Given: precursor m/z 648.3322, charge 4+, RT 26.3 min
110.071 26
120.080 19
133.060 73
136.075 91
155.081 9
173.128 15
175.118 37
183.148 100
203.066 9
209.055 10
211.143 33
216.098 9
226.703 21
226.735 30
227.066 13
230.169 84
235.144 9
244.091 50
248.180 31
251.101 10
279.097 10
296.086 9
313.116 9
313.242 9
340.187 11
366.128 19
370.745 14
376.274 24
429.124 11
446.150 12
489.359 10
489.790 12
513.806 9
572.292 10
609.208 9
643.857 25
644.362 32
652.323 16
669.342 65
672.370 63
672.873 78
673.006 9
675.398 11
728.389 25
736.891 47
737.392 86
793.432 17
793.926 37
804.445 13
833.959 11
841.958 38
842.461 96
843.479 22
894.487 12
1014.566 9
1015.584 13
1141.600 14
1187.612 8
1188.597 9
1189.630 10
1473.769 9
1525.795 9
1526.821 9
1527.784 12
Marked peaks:
- 110.071: imm(H)
- 136.075: imm(Y)
- 175.118: y1
- 216.098: a2
- 227.066: b2-17
- 230.169: tag ion
- 244.091: b2
- 340.187: internal PIE
- 366.128: internal SDY
- 429.124: b4-17
- 446.150: b4
- 513.806: y6^2
- 572.292: y4
- 609.208: b5
- 643.857: y8^2
- 644.362: y8^2+i
- 669.342: y5
- 672.370: y9^2
- 672.873: y9^2+i
- 675.398: internal GPYK[TMT6plex]
- 736.891: y10^2
- 793.432: y11^2
- 841.958: y12^2
Top candidate: DQSDYVSIPIEGPYK[TMT6plex]PPHYR
Estimated probability: 0.99
Mods: a TMT 6/10/11-plex tag on K15
Formula: C116[13C]4H177N28[15N]O35
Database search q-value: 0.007

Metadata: The sample under study is from Arabidopsis thaliana. Proteolytic enzyme: trypsin. For these measurements the instrument was Q Exactive and fragmentation was done by HCD.